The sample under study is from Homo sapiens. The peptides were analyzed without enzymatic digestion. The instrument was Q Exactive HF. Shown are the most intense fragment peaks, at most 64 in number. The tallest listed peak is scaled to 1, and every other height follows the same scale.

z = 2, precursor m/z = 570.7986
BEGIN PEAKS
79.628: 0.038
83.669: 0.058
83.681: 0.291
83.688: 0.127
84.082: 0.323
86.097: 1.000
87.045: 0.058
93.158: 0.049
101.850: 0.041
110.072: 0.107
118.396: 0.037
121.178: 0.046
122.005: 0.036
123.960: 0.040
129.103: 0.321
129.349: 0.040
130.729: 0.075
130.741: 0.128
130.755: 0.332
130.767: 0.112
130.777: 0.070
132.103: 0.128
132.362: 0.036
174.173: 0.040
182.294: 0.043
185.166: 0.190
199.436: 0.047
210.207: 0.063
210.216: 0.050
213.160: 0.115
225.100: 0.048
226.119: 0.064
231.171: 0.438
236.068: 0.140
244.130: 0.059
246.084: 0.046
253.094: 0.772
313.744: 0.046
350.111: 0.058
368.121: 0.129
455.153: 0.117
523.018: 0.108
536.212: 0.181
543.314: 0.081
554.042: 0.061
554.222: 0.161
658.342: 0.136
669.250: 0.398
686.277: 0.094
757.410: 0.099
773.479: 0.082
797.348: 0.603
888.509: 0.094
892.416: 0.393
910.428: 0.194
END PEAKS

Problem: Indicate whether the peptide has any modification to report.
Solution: None.

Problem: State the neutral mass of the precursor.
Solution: The m/z less the proton mass (1.00728), all multiplied by 2, is 1139.583 Da.

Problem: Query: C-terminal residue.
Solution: L/I (leucine or isoleucine).

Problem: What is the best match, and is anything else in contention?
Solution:
1) DHDSVDKIVI 99%

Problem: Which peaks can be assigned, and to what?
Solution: {"84.082": "Imm-K-NH3", "86.097": "Imm-L/I", "110.072": "Imm-H", "132.103": "y1", "213.160": "y2-H2O", "225.100": "a2", "231.171": "y2", "244.130": "internal DK", "253.094": "b2", "350.111": "b3-H2O", "368.121": "b3", "455.153": "b4", "536.212": "b5-H2O", "554.222": "b5", "669.250": "b6", "773.479": "y7", "797.348": "b7", "888.509": "y8", "892.416": "b8-H2O", "910.428": "b8"}

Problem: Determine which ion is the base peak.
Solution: Assignment for m/z 86.097: Imm-L/I, i.e. the immonium ion of leucine or isoleucine.

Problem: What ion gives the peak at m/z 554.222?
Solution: The peak at m/z 554.222 comes from b5, that is, the first 5 residues (DHDSV), charge 1+.

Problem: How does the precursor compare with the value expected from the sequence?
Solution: Expected m/z 570.7984; deviation +0.3 ppm.